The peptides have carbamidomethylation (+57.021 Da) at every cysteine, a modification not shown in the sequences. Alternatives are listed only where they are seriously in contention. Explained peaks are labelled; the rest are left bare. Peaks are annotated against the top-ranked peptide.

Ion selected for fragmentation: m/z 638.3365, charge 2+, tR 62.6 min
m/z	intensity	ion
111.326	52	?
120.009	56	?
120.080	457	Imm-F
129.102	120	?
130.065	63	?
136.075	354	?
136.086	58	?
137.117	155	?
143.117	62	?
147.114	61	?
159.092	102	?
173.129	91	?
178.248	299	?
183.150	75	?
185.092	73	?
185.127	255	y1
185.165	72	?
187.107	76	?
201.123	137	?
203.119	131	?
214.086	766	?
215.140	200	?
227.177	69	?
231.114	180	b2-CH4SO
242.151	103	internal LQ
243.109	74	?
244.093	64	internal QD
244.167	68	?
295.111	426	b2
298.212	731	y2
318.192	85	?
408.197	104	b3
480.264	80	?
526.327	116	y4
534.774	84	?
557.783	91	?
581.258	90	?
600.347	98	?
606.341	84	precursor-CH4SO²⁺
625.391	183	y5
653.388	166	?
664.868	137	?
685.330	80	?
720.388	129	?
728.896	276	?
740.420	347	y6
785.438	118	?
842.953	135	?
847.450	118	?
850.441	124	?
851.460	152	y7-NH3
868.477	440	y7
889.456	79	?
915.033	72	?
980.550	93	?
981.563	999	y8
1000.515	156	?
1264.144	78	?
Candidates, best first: {"FM(ox)LQDVLDLR(+10)": 0.95}
Mods: oxidation on M2 and a heavy SILAC label on R10
Molecular formula: C50[13C]6H92N10[15N]4O17S
Monoisotopic mass: 1274.6568 Da
Backbone bonds with an ion: 7 of 9

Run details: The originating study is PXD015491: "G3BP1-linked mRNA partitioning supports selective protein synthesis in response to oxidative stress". Material from Homo sapiens was analysed. Experimental condition: strain: PC-3; material: cells; extract: streptavidin pull-down of APEX-biotinylated proteins; silac mix: light empty-vector APEX control and heavy APEX-G3BP1. Peptides were generated by digestion with trypsin. Acquisition details: instrument Orbitrap Fusion Lumos, fragmentation HCD.